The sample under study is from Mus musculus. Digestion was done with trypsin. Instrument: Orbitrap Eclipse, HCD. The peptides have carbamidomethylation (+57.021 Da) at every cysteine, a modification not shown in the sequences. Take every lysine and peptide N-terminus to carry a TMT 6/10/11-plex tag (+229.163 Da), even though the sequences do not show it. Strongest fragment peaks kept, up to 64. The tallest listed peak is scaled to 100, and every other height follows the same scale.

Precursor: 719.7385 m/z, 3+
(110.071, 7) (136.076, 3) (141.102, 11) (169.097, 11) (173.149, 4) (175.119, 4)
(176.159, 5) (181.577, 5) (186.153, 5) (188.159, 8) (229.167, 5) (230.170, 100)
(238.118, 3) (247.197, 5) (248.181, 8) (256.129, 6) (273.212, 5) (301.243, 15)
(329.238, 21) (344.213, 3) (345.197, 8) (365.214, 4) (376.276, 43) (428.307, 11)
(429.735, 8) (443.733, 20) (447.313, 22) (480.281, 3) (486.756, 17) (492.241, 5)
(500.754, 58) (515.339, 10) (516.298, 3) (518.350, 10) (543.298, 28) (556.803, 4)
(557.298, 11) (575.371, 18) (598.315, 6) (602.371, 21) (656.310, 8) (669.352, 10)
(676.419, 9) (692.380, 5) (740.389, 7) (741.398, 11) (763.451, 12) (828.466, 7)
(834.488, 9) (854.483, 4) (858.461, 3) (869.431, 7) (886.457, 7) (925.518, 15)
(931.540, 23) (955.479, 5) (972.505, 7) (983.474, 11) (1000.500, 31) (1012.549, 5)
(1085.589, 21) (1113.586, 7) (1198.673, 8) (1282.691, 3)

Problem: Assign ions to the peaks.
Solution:
376.28  y1 +K
447.31  y2 +A
518.35  y3 +A
575.37  y4 +G
676.42  y5 +T
763.45  y6 +S
834.49  y7 +A
931.54  y8 +P
345.20  b1 +D
886.46  b7
443.73  b7^2+
1000.50  b8 +N
500.75  b8^2+
1113.59  b9 +I
557.30  b9^2+
741.40  b13^2+
692.38  y12-17^2+
598.32  b4-17
669.35  b5-17
740.39  b6-17
869.43  b7-17
983.47  b8-17
492.24  b8-17^2+
858.46  a7
972.51  a8
1085.59  a9
141.10  PA-28 internal
169.10  PA internal
238.12  PAS-18 internal
256.13  PAS internal
230.17  cleaved tag

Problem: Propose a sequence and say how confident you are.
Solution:
- DGRGAAQ[Deamidated]NIIPASTGAAK - high

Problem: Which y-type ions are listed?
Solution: y1, y2, y3, y4, y5, y6, y7 and y8.

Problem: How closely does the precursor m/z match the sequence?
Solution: Computed m/z 719.7391, giving -0.9 ppm error.

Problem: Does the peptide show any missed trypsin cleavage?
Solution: 1 in total, after R3.

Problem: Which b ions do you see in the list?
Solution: b1, b7, b8, b9 and b13.